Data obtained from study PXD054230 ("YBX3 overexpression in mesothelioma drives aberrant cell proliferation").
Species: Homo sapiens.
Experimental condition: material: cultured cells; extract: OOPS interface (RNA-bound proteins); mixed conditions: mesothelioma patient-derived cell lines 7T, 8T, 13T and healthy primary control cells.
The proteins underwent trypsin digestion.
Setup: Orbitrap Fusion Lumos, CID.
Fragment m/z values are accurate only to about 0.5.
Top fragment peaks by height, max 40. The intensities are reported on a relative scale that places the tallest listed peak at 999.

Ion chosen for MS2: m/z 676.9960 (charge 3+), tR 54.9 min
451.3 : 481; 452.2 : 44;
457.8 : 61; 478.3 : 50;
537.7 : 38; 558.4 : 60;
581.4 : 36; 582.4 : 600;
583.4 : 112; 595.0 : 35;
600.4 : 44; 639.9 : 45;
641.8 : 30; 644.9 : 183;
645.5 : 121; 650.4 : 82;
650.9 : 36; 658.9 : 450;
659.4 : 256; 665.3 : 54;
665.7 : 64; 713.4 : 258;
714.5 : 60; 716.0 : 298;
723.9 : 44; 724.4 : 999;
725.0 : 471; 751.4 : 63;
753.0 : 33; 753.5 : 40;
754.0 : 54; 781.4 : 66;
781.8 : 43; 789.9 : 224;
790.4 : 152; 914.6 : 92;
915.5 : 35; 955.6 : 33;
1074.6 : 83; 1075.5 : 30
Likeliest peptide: (+304.21)-ASSSNYC(+57.02)NQMMK(+304.21) [0.99]
Formula: C71[13C]14H139N19[15N]4O27S3
Monoisotopic mass: 2027.9724 Da
Cleavages seen: 7 of 11
From protein: Ribonuclease pancreatic (RNASE1, P61823)
Location: 46-57
Organism: Bos taurus
Neutral mass: 2027.966 Da
Termini: one end was not made by the enzyme
Fragment matches: {"y1": 451.3, "y1 iso1": 452.2, "b6++": 457.8, "y5++": 478.3, "b7++": 537.7, "y6++": 558.4, "y2": 582.4, "y2 iso1": 583.4, "b8++": 595.0, "y7++": 639.9, "b9++": 658.9, "y3": 713.4, "y3 iso1": 714.5, "b10++": 724.4, "b5": 751.4, "b11++": 789.9, "b6": 914.6, "b6 iso1": 915.5, "y5": 955.6, "b7": 1074.6, "b7 iso1": 1075.5}